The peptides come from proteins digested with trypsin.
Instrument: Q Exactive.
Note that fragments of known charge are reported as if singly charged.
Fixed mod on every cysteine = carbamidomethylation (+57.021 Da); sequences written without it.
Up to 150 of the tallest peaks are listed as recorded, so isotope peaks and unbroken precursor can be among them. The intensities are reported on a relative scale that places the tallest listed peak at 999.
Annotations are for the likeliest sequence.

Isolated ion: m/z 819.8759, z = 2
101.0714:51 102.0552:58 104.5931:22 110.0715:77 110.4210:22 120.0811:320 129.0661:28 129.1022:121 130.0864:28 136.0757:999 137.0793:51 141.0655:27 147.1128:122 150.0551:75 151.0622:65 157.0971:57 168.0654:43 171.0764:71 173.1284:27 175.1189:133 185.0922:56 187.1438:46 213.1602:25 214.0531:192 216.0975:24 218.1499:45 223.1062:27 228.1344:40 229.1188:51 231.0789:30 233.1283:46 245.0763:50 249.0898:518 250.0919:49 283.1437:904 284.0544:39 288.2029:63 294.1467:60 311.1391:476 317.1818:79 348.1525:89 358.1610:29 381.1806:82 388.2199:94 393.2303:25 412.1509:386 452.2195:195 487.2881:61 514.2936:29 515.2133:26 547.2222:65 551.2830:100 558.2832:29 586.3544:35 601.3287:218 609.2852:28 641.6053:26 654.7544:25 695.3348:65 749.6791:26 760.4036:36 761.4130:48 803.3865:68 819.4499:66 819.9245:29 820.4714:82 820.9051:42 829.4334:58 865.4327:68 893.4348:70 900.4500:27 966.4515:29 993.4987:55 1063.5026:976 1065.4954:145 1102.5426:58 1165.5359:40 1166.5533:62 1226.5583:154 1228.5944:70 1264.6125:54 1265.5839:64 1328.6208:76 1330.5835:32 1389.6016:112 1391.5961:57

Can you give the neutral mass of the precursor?
1637.737 Da, i.e. (m/z − 1.00728) × 2.

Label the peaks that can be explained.
147.1128 -> y1; 294.1467 -> y2; 381.1806 -> y3; 452.2195 -> y4; 551.2830 -> y5; 893.4348 -> y8; 1165.5359 -> y11; 1328.6208 -> y12; 311.1391 -> b2; 129.1022 -> y1-H2O; 130.0864 -> y1-NH3; 317.1818 -> y3-CH4SO; 388.2199 -> y4-CH4SO; 487.2881 -> y5-CH4SO; 586.3544 -> y6-CH4SO; 760.4036 -> y7-H2O; 1264.6125 -> y12-CH4SO; 283.1437 -> a2; 101.0714 -> imm(Q); 120.0811 -> imm(F); 136.0757 -> imm(Y); 137.0793 -> imm(Y) isotope

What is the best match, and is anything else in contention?
YFYSNADQVVASM[Oxidation]K [99%]